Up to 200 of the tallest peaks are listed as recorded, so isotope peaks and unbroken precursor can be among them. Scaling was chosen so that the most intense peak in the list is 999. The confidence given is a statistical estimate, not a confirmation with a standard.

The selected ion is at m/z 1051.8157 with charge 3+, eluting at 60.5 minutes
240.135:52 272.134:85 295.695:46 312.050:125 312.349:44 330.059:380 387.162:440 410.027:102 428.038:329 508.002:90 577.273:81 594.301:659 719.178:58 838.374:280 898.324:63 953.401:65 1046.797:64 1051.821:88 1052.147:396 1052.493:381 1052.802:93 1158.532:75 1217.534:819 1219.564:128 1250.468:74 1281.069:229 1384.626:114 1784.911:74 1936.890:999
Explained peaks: 594.301 y4+, 838.374 y6+ +ED, 953.401 y7+ +D, 1936.890 y14+, 272.134 b2+ +RD, 387.162 b3+ +D, 1217.534 b11+, 1158.532 b19++, 577.273 y4-NH3+
Peptide: RDDASQTLNTDWVEWNRLDEDQQYR (high)
Calculated monoisotopic mass: 3152.4184 Da; Precursor error: +2.2 ppm; Bonds covered: 6 of 24; Neutral mass: 3152.425 Da; Residues whose order the peaks leave open: R1-D2, A4-D11, W12-L18, E20-D21, Q22-R25

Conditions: Digested with trypsin.